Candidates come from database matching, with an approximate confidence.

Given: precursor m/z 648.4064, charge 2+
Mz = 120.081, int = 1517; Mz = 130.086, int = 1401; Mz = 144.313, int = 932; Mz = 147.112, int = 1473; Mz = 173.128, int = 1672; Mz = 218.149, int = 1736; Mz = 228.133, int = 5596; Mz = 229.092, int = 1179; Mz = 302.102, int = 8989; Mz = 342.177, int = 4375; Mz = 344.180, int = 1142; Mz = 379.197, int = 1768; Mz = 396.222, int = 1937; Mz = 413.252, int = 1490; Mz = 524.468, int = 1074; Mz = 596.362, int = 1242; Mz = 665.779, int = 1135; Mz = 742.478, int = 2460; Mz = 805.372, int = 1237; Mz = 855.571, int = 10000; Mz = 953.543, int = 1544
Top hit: LNNVLGQILLAK, probability 0.99
PTMs: none; Chemical formula: C59H106N16O16; Calculated mass: 1294.7973 Da; Precursor mass error: +0.8 ppm; Protein match: Tryptophan synthase beta chain (trpB, A0A3S6QVV3); Position in protein: 94-105; Species: Liquorilactobacillus hordei
Identified fragments: 130.086 -> y1-NH3, 147.112 -> y1, 218.149 -> y2, 228.133 -> b2, 229.092 -> internal NN, 342.177 -> b3, 742.478 -> y7, 855.571 -> y8

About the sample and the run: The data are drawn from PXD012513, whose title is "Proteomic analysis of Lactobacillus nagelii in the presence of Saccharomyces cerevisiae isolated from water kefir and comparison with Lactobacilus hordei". Sample conditions: organism: Liquorilactobacillus hordei; strain: TMW 1.1822; material: whole culture cells; treatment: none (single culture); time: 10 hour; medium: water kefir medium. The protease used was trypsin. Instrument = Q Exactive HF; fragmentation = HCD.